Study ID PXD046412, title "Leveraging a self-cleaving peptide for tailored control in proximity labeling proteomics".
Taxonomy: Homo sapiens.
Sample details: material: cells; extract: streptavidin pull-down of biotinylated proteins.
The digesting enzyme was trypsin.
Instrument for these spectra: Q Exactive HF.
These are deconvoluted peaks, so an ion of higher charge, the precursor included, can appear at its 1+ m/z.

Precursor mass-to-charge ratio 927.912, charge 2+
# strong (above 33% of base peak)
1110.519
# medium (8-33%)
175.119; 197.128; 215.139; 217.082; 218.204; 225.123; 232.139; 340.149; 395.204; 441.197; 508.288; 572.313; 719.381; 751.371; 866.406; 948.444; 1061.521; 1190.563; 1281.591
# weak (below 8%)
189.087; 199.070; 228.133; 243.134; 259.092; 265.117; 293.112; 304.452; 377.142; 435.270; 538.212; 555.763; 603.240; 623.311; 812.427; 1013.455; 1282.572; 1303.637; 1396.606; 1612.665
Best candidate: ELDTDGNPFDQDIYGR (prob. 99%)
Chemical formula: C79H115N21O31 | Calculated monoisotopic mass: 1853.8068 Da | Intensity explained: 68% | Protein: Serpin H1 (SERPINH1, P50454) | Location: 358-373 | Species: Homo sapiens | Observed mass: 1853.809 Da | Termini: one end was not made by the enzyme | Residues the ladder does not order: E1-L2, D3-T4, G6-N7
Fragment annotation: {"175.12": "y1", "189.09": "internal DT-CO", "199.07": "internal DT-H2O", "215.14": "a2", "217.08": "internal DT", "225.12": "b2-H2O", "232.14": "y2", "243.13": "b2", "340.15": "b3-H2O", "395.20": "y3", "441.20": "b4-H2O", "508.29": "y4", "555.76": "y9 2+", "603.24": "internal PFDQD", "623.31": "y5", "751.37": "y6", "866.41": "y7", "1013.46": "y8", "1110.52": "y9", "1281.59": "y11", "1396.61": "y12", "1612.67": "y14"}